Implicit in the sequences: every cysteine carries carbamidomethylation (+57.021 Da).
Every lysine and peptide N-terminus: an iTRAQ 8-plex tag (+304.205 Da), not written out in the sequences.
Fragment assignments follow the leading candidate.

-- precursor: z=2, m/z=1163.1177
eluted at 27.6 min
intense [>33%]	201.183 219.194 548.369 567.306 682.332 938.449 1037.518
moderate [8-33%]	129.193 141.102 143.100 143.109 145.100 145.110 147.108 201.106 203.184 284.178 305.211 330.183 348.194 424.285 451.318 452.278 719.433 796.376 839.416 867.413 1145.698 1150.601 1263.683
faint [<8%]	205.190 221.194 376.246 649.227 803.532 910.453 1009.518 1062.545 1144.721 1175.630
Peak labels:
  451.318 y1
  548.369 y2
  719.433 y4
  1062.545 y7
  1175.630 y8
  452.278 b1
  567.306 b2
  682.332 b3
  796.376 b4
  867.413 b5
  938.449 b6
  1037.518 b7
  1150.601 b8
  1263.683 b9
  424.285 a1
  839.416 a5
  910.453 a6
  1009.518 a7
  305.211 intact tag
Assignment: FDDNAAVIINNDGNPK, secure, 99%
Calculated monoisotopic mass: 2324.2222 Da
Precursor mass error: -0.6 ppm
Explained intensity: 62%
Cleavages seen: 12 of 15
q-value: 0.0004
Source protein: Large ribosomal subunit protein uL14 (rplN, B0JHZ3)
Position in protein: 79-94
Observed mass: 2324.221 Da

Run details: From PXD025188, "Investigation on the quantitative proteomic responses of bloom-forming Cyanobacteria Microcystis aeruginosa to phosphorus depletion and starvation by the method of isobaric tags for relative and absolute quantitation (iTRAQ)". The sample was prepared from Microcystis aeruginosa. The sample: strain: FACHB-905; material: cells; medium: BG-11 with varied phosphorus; time: 7 days; mixed conditions: phosphorus 5.4 mg/L (2 replicates), 0.054 mg/L (3 replicates), 0 mg/L (3 replicates); fraction: SCX fraction 5. For digestion, trypsin was used. Instrument: Q Exactive HF; fragmentation: HCD.